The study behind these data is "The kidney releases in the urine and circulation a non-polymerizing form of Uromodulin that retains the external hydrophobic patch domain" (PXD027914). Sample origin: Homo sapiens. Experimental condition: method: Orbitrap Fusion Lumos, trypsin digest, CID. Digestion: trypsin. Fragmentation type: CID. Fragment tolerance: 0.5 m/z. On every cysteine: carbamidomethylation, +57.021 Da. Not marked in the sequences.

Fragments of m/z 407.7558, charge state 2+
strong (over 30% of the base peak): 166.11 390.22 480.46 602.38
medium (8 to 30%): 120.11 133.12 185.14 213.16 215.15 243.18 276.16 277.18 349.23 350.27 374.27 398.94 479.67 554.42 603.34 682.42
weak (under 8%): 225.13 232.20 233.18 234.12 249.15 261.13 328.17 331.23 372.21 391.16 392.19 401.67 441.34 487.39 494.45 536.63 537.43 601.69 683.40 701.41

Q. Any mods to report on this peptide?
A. No, none.

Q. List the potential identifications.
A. IVDLLKN, 99%

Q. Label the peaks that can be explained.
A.
133.12 → y1 +N
261.13 → y2 +K
374.27 → y3 +L
487.39 → y4 +L
602.38 → y5 +D
701.41 → y6 +V
213.16 → b2 +IV
328.17 → b3 +D
441.34 → b4 +L
554.42 → b5 +L
682.42 → b6 +K
243.18 → y2-18
185.14 → a2
398.94 → precursor-18^2+
603.34 → y5 iso1

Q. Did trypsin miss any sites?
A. missed=1; after K6.

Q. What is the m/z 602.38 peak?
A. m/z 602.38, ion y5, the last 5 residues (DLLKN), charge 1+.

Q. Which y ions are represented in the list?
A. y1, y2, y3, y4, y5 and y6.

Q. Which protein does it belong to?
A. Plasma serine protease inhibitor (SERPINA5, P05154), residues 184 to 190 (other genes whose proteins hold it: 2).